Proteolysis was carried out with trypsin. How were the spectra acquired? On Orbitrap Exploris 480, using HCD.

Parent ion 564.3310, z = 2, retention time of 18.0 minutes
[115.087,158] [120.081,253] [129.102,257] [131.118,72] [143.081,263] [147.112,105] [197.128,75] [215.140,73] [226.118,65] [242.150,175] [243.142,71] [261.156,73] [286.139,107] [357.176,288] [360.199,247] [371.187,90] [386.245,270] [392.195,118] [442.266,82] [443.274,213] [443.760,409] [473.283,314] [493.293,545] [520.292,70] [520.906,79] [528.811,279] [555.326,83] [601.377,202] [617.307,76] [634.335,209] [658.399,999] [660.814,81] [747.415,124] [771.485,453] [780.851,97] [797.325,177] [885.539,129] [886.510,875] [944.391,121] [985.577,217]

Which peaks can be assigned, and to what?
y3 +GQR = 360.199 | y4 +I = 473.283 | y5 +K = 601.377 | y6 +G = 658.399 | y7 +L = 771.485 | y7 2+ = 386.245 | y8 +D = 886.510 | y8 2+ = 443.760 | y9 +V = 985.577 | y9 2+ = 493.293 | y10 2+ +A = 528.811 | b2 +AA = 143.081 | b3 +V = 242.150 | b4 +D = 357.176 | a2 = 115.087 | precursor-H2O 2+ = 555.326 | AVD internal = 286.139

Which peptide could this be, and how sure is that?
AAVDLGKIGQR (99%)
Probable second peptide in the scan: IQEHDCAFINKMNK, charge 3, m/z 564.27; its peaks: y1 = 147.112 | y2 = 261.156 | y3 = 392.195 | y4 = 520.292 | y5 = 634.335 | y6 = 747.415 | b7 = 797.325 | b8 = 944.391